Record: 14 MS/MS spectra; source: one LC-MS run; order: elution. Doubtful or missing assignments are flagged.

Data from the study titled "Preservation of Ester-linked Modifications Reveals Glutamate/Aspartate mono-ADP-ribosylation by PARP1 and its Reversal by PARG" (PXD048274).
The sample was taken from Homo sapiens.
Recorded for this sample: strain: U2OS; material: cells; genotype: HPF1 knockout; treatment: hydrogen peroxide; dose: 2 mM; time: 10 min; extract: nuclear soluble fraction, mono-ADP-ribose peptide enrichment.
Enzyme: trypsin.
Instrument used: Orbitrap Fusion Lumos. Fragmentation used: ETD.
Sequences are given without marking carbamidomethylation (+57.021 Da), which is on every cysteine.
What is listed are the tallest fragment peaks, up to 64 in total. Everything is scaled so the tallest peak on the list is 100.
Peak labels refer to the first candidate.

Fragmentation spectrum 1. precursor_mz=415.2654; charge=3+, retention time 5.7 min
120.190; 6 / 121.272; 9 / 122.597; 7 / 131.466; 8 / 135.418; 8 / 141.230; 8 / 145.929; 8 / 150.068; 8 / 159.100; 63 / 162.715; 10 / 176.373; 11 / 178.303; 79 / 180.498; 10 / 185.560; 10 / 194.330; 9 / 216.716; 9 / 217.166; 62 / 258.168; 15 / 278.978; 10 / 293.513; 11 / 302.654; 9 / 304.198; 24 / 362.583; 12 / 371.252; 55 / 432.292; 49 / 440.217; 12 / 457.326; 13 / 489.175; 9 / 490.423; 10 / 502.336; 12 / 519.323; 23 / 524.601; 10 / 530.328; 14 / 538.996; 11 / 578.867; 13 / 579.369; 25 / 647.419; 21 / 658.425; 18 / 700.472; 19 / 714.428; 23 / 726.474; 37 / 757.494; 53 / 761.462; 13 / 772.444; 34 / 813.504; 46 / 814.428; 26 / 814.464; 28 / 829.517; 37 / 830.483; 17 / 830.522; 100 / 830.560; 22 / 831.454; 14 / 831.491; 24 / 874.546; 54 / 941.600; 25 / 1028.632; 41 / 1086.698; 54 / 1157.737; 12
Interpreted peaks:
159.100 z1 +R
258.168 z2 +V
371.252 z3 +L
941.600 z8
1028.632 z9 +S
578.867 z10(2+) +K
217.166 c2 +AK
304.198 c3 +S
874.546 c8
1086.698 c10 +LV
1157.737 z10+H
Ranked matches:
  AKSNSKLKLVR | 98%
Explained intensity: 30%

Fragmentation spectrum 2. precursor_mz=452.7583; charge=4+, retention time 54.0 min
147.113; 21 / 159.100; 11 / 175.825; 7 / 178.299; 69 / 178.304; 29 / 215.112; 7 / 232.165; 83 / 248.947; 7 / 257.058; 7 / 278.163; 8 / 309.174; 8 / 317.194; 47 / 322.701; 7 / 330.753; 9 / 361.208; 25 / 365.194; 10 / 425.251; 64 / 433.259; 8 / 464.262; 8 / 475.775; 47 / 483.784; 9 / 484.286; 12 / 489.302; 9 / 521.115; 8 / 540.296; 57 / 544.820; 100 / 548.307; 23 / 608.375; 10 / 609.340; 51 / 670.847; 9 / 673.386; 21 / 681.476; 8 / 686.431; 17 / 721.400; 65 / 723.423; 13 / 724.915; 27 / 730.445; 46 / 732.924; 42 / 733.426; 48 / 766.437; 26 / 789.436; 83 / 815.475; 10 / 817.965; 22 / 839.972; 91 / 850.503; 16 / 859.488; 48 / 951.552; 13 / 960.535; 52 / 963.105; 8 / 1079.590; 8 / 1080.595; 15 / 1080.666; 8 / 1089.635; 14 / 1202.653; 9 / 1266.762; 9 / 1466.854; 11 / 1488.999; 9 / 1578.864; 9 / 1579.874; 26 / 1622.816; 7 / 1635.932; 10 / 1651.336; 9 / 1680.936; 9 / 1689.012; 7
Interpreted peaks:
147.113 y1 +K
608.375 y5
278.163 z2 +FK
365.194 z3 +S
464.262 z4 +V
721.400 z6 +EK
425.251 z7(2+) +K
475.775 z8(2+) +T
1079.590 z9 +E
540.296 z9(2+)
724.915 z12(2+) +KLQ
789.436 z13(2+) +E
232.165 c2 +LT
361.208 c3 +E
489.302 c4 +K
730.445 c6 +LQ
859.488 c7 +E
960.535 c8 +T
544.820 c9(2+) +K
609.340 c10(2+) +E
673.386 c11(2+) +K
766.437 c13(2+) +VS
839.972 c14(2+) +F
850.503 z7+H
951.552 z8+H
1080.595 z9+H
1578.864 z13+H
Ranked matches:
  LTEKLQETKEKVSFK | 99%
Explained intensity: 64%

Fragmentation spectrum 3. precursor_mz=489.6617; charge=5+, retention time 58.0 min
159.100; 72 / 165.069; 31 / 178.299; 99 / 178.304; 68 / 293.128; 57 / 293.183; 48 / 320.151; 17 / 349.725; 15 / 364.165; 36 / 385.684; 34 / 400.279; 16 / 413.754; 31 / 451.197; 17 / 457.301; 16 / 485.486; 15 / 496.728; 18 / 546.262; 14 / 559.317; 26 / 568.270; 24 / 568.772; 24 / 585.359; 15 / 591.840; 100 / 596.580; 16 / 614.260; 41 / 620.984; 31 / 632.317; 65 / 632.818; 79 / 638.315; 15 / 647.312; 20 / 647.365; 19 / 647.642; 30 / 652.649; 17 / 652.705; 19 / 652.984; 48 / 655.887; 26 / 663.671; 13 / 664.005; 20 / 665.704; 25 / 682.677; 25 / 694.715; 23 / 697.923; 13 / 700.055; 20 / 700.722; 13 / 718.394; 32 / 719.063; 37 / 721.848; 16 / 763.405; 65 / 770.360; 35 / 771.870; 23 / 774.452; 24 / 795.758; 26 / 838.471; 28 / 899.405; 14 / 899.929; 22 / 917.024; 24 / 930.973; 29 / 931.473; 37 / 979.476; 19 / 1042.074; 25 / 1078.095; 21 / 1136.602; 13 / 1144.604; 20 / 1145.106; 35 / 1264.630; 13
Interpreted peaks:
159.100 z1 +R
400.279 z3 +KI
457.301 z4 +G
585.359 z5 +Q
293.183 z5(2+)
349.725 z6(2+) +L
413.754 z7(2+) +Q
591.840 z10(2+) +EVQ
655.887 z11(2+) +K
838.471 z14(2+) +EHV
559.317 z14(3+)
665.704 z16(3+) +YR
694.715 z17(3+) +S
718.394 z18(3+) +A
165.069 c1 +M(+15.99)
293.128 c2 +Q
364.165 c3 +A
451.197 c4 +S
614.260 c5 +Y
770.360 c6 +R
385.684 c6(2+)
899.405 c7 +E
568.270 c9(2+) +HV
632.317 c10(2+) +K
930.973 c15(2+)
620.984 c15(3+)
663.671 c16(3+) +Q
682.677 c17(3+) +G
568.772 c9(2+)+i
632.818 c10(2+)+i
664.005 c16(3+)+i
931.473 c15(2+)+i
Ranked matches:
  M(+15.99)QASYREHVKEVQQLQGKIR | 99%
Explained intensity: 56%

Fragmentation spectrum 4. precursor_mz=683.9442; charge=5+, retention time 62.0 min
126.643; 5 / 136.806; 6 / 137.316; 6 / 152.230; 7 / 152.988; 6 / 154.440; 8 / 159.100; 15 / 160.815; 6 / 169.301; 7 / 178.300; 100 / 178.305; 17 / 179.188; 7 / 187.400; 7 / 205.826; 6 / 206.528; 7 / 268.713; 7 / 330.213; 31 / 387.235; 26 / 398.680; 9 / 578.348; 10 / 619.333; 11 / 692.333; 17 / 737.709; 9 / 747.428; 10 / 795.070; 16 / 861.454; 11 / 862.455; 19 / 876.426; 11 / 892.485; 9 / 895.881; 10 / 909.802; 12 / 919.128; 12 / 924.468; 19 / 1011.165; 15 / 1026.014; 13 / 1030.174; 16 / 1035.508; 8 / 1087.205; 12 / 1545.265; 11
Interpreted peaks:
159.100 z1 +R
692.333 z6
861.454 z15(2+)
330.213 c3 +SPK
387.235 c4 +G
1035.508 c9
737.709 c19(3+)
Ranked matches:
  SPKGEFKDEEETVTTKHIHITQATETTTTR | 60%
  something else | 40%

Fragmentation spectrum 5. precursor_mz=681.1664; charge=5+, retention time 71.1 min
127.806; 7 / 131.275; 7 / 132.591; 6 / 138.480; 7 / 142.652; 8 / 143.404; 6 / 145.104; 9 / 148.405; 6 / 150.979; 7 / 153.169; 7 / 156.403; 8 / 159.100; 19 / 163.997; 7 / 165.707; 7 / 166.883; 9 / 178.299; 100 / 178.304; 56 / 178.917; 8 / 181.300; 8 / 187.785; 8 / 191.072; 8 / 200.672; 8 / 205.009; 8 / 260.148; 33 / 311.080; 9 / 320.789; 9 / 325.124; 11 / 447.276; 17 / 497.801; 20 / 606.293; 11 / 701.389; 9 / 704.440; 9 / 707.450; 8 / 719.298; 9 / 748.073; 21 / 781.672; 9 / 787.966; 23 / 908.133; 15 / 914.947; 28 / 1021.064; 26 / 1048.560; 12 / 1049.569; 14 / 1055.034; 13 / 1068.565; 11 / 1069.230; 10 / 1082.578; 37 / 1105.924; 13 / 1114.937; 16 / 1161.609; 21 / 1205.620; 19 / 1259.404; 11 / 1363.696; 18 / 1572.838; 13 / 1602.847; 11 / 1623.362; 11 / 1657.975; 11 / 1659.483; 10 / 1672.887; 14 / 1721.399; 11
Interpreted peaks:
159.100 z1 +R
260.148 z2 +T
447.276 z8(2+)
497.801 z9(2+) +T
787.966 z14(2+)
748.073 z20(3+)
1161.609 c11
1363.696 c13 +TT
914.947 c17(2+)
1048.560 c29(3+)
Ranked matches:
  AISEAQESVTKTTNYSTVPQKQTLPVAPRTR | 60%
  something else | 40%

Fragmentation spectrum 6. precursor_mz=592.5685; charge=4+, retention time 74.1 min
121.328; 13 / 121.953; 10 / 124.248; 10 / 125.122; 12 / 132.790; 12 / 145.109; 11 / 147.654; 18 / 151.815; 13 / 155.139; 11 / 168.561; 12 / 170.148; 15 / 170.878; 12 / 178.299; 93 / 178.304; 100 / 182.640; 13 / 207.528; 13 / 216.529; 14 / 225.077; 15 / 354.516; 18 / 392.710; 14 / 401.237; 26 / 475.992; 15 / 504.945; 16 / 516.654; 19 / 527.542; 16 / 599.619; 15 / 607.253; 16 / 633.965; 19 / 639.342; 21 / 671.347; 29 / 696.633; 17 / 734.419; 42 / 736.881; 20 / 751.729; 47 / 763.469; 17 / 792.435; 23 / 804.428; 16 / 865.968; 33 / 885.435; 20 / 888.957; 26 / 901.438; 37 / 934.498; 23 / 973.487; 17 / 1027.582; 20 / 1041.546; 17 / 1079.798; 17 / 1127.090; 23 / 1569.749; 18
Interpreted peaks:
401.237 z3 +NKR
639.342 z5 +HT
901.438 z7 +DF
671.347 z11(2+)
763.469 c6
1027.582 c8 +YT
734.419 c12(2+)
1041.546 c17(2+)
Ranked matches:
  VIIEKYYTRLGNDFHTNKR | 90%
Explained intensity: 20%

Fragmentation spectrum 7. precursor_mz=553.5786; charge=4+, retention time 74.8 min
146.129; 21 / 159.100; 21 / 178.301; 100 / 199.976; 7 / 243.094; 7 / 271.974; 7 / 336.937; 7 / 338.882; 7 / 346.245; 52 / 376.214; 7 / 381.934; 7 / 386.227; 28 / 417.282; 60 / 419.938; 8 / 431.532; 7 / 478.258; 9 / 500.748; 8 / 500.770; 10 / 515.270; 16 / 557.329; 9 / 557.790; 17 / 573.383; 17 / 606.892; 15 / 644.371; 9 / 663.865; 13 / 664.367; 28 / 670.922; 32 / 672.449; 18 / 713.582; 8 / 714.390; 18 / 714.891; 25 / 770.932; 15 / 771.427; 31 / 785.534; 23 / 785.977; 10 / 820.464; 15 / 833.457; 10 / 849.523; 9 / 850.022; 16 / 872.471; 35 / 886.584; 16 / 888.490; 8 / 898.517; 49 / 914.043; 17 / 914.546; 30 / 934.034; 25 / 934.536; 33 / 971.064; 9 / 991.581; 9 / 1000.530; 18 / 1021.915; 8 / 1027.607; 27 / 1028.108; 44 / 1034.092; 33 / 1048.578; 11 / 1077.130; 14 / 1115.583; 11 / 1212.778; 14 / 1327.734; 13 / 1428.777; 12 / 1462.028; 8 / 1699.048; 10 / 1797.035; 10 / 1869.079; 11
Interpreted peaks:
888.490 y7
159.100 z1 +R
386.227 z3 +NL
515.270 z4 +E
771.427 z6 +QK
872.471 z7 +T
1000.530 z8 +Q
500.770 z8(2+)
557.790 z9(2+) +N
663.865 z11(2+) +VI
714.390 z12(2+) +T
770.932 z13(2+) +L
820.464 z14(2+) +V
898.517 z15(2+) +R
934.034 z16(2+) +A
1034.092 z18(2+) +SI
146.129 c1 +K
346.245 c3 +SI
417.282 c4 +A
573.383 c5 +R
672.449 c6 +V
785.534 c7 +L
886.584 c8 +T
1212.778 c11 +VIN
606.892 c11(2+)
670.922 c12(2+) +Q
849.523 c15(2+) +TQK
914.043 c16(2+) +E
971.064 c17(2+) +N
1027.607 c18(2+) +L
644.371 z5+H
1115.583 z9+H
1327.734 z11+H
1428.777 z12+H
1797.035 z15+H
714.891 z12(2+)+i
850.022 c15(2+)+i
914.546 c16(2+)+i
934.536 z16(2+)+i
1028.108 c18(2+)+i
Ranked matches:
  KSIARVLTVINQTQKENLR | 99%
Explained intensity: 73%

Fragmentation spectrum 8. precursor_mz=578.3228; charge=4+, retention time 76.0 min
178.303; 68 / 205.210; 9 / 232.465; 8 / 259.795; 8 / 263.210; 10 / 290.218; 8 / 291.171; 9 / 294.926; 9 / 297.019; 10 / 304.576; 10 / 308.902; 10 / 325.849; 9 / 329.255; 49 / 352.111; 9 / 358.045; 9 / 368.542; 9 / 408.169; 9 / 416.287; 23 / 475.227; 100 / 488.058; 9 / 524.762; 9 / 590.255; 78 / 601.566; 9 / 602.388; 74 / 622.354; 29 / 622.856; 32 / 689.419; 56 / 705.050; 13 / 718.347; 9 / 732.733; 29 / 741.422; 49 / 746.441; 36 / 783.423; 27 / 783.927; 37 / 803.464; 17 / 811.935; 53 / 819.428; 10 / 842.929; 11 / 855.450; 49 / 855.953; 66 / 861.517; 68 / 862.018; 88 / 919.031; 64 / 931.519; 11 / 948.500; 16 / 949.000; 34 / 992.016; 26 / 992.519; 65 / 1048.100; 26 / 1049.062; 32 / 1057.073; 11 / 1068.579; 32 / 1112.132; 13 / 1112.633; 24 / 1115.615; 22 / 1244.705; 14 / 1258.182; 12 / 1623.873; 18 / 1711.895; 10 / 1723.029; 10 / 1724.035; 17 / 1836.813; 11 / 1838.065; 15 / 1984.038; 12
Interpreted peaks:
475.227 z4
590.255 z5 +D
718.347 z6 +K
622.354 z11(2+)
783.423 z14(2+) +GQH
811.935 z15(2+) +G
855.450 z16(2+) +S
948.500 z18(2+) +VS
992.016 z19(2+) +S
329.255 c3 +VVL
416.287 c4 +S
602.388 c6 +VS
689.419 c7 +S
746.441 c8 +G
803.464 c9 +G
931.519 c10 +Q
1068.579 c11 +H
861.517 c17(2+)
919.031 c18(2+) +D
741.422 c21(3+) +KEQ
1244.705 z11+H
1623.873 z15+H
1984.038 z19+H
622.856 z11(2+)+i
783.927 z14(2+)+i
855.953 z16(2+)+i
862.018 c17(2+)+i
949.000 z18(2+)+i
Ranked matches:
  VVLSVSSGGQHTVLLVKDKEQS | 99%
Explained intensity: 67%

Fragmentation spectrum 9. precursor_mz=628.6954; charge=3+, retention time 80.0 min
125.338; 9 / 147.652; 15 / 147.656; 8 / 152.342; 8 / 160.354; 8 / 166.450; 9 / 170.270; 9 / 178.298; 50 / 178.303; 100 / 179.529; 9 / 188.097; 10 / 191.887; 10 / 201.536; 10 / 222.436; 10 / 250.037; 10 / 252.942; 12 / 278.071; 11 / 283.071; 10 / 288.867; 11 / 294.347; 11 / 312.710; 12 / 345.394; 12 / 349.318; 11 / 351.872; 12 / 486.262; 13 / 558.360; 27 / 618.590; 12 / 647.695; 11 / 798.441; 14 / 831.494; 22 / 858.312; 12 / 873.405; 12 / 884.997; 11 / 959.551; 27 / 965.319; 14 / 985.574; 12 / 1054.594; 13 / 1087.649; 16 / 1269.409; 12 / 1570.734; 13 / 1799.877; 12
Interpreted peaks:
486.262 z4
798.441 z8
1054.594 z10 +QK
884.997 z17(2+)
558.360 c5
831.494 c8 +SVS
959.551 c9 +Q
1087.649 c10 +K
Ranked matches:
  VALEKSVSQKVAAAMPVR | 90%
Explained intensity: 23%

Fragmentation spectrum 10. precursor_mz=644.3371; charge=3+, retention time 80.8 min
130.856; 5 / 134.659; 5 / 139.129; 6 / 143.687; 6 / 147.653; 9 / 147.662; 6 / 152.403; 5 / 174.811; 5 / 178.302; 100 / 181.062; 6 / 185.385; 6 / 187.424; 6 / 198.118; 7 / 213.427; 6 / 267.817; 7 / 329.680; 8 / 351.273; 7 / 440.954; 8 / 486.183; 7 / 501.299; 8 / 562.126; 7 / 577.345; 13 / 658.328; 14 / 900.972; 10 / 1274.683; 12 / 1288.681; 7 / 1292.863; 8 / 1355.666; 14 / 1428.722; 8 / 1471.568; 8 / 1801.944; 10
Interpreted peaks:
658.328 z5
1355.666 z11
900.972 z15(2+)
577.345 c5
1274.683 c11
1801.944 z15+H
Ranked matches:
  NAFVKALQQEQEIEQR | 60%
  something else | 40%

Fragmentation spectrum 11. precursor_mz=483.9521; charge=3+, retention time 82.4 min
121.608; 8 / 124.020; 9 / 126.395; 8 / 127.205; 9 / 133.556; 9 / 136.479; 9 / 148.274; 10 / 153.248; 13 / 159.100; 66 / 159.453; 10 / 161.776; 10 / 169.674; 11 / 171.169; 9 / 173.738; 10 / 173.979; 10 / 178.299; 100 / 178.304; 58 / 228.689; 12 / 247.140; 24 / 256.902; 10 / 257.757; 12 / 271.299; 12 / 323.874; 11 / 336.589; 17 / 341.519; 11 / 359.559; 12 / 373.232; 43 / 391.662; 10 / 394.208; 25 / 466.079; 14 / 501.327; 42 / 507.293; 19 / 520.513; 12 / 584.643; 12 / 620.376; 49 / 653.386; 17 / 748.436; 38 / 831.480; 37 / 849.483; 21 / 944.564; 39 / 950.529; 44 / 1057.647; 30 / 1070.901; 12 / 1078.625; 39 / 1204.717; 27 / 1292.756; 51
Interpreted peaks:
159.100 z1 +R
373.232 z3 +LT
501.327 z4 +K
831.480 z7 +QTT
944.564 z8 +L
1057.647 z9 +L
1204.717 z10 +F
653.386 z11(2+) +T
247.140 c2 +QT
394.208 c3 +F
507.293 c4 +L
620.376 c5 +L
748.436 c6 +Q
849.483 c7 +T
950.529 c8 +T
1078.625 c9 +K
1292.756 c11 +LT
Ranked matches:
  QTFLLQTTKLTR | 99%
Explained intensity: 58%

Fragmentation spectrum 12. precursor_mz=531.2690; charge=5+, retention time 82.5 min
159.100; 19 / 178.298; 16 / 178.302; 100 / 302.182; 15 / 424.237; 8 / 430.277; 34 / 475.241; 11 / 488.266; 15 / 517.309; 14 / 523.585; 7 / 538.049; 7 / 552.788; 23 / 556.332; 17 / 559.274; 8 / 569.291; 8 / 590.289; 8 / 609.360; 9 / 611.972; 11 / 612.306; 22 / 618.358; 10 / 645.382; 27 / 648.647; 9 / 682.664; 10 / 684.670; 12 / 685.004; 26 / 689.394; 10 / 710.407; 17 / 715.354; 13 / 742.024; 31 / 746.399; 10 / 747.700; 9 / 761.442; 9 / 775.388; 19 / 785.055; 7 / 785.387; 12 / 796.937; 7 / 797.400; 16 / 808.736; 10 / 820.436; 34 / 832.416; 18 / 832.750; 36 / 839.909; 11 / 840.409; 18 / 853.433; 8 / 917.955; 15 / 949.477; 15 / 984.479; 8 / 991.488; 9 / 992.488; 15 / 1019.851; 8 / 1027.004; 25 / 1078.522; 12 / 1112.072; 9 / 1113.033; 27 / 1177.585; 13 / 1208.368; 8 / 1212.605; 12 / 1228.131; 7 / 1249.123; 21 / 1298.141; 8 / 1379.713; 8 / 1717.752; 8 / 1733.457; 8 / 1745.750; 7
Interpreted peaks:
159.100 z1 +R
609.360 z5
710.407 z6 +T
424.237 z7(2+) +H
488.266 z8(2+) +Q
552.788 z9(2+) +E
611.972 z15(3+)
742.024 z19(3+)
302.182 c4
430.277 c5 +K
517.309 c6 +S
618.358 c7 +T
689.394 c8 +A
820.436 c9 +M
949.477 c10 +E
475.241 c10(2+)
1078.522 c11 +E
590.289 c12(2+) +T
775.388 c15(2+) +AIW
839.909 c16(2+) +E
648.647 c18(3+) +QH
715.354 c20(3+) +TV
832.416 c23(3+) +TLH
612.306 z15(3+)+i
832.750 c23(3+)+i
840.409 c16(2+)+i
Ranked matches:
  AAAAKSTAMEETAIWEQHTVTLHR | 99%
Explained intensity: 45%

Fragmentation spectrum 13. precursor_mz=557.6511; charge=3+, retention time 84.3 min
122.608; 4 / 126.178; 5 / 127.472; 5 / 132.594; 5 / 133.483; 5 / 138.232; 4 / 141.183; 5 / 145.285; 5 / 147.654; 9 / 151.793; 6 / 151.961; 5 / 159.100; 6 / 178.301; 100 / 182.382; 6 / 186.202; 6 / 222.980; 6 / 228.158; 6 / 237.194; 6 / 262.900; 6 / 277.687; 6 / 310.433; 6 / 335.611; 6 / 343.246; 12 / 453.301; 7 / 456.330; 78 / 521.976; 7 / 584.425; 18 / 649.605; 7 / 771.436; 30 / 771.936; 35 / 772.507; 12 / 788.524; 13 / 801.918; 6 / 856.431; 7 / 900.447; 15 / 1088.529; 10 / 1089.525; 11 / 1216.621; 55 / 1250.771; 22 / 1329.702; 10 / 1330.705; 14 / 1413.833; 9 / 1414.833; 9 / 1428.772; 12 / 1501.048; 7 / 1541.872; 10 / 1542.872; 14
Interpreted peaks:
788.524 y7
343.246 z3 +VLK
456.330 z4 +L
584.425 z5 +K
772.507 z7 +ST
900.447 c7
1088.529 c9 +ST
1216.621 c10 +K
1329.702 c11 +L
1428.772 c12 +V
771.436 c13(2+) +L
1250.771 z11+H
1413.833 z12+H
1542.872 z13+H
771.936 c13(2+)+i
1089.525 c9+i
1330.705 c11+i
1414.833 z12+H+i
Ranked matches:
  (+42.01)-AEYSYVKSTKLVLK | 90%
Explained intensity: 59%

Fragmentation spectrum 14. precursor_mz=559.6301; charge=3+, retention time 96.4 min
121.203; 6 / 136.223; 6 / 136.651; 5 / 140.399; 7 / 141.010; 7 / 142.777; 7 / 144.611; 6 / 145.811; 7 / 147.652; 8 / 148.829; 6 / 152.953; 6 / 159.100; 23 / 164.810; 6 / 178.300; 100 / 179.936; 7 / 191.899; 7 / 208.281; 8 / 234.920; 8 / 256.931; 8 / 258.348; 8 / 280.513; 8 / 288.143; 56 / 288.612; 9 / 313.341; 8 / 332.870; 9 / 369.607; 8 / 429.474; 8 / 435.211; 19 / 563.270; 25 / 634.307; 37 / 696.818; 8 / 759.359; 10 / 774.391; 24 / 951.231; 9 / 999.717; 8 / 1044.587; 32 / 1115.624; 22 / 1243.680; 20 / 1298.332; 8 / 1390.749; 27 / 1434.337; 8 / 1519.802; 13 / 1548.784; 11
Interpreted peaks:
159.100 z1 +R
288.143 z2 +E
435.211 z3 +F
563.270 z4 +Q
634.307 z5 +A
774.391 z13(2+)
1044.587 c9
1115.624 c10 +A
1243.680 c11 +Q
1390.749 c12 +F
1519.802 c13 +E
1548.784 z13+H
Ranked matches:
  LEVNLQAMKAQFER | 90%
Explained intensity: 49%